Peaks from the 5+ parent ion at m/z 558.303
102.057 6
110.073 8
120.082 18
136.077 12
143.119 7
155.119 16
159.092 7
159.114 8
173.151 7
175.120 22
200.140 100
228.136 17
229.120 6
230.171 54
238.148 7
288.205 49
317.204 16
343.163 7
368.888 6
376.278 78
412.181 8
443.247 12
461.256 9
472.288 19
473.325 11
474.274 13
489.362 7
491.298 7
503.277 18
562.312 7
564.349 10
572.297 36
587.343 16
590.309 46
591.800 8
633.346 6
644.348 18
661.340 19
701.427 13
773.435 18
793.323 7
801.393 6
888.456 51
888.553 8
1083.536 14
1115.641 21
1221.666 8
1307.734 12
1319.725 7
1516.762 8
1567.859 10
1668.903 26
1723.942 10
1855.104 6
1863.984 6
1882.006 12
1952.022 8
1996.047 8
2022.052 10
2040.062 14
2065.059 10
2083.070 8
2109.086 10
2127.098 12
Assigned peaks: 376.278 -> y1+ +K[TMT6plex]; 491.298 -> y2+ +D; 701.427 -> y4+ +PL; 1567.859 -> y10+; 1668.903 -> y11+ +T; 1882.006 -> y13+ +NV; 2040.062 -> y15+ +GT; 2127.098 -> y16+ +S; 317.204 -> b1+ +[TMT6plex]-S; 503.277 -> b2+ +W; 590.309 -> b3+ +S; 661.340 -> b4+ +A; 474.274 -> y2-NH3+; 587.343 -> y3-NH3+; 1307.734 -> y7-NH3+; 1863.984 -> y13-H2O+; 2022.052 -> y15-H2O+; 2109.086 -> y16-H2O+; 572.297 -> b3-H2O+; 1083.536 -> b17-H2O++; 562.312 -> a3+; 633.346 -> a4+; 159.092 -> imm(W)
Rank 1: [TMT6plex]-SWSASGTNVTGVSDK[TMT6plex]LPLDK[TMT6plex] + a calcium ion in place of two protons (+37.947 Da) (site open) - fairly high, 90%
Protein match: ABC transporter substrate-binding protein (H16_A1399, Q0KBT6) | Protein's organism: Cupriavidus necator

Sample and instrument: The material is from Cupriavidus necator H16. The study examines how Cupriavidus necator H16 responds to nitrogen limitation, which induces PHA bioplastic production. Cells were grown 48 h in minimal gluconate medium with full or limited ammonium. They were compared by expression proteomics and by TMT-labelled thermal proteome profiling of intact cells across a heat gradient. Conditions of this sample: strain: H16; material: cells. Digest: trypsin. The mass spectrometer was Q Exactive. These are deconvoluted peaks, so an ion of higher charge, the precursor included, can appear at its 1+ m/z.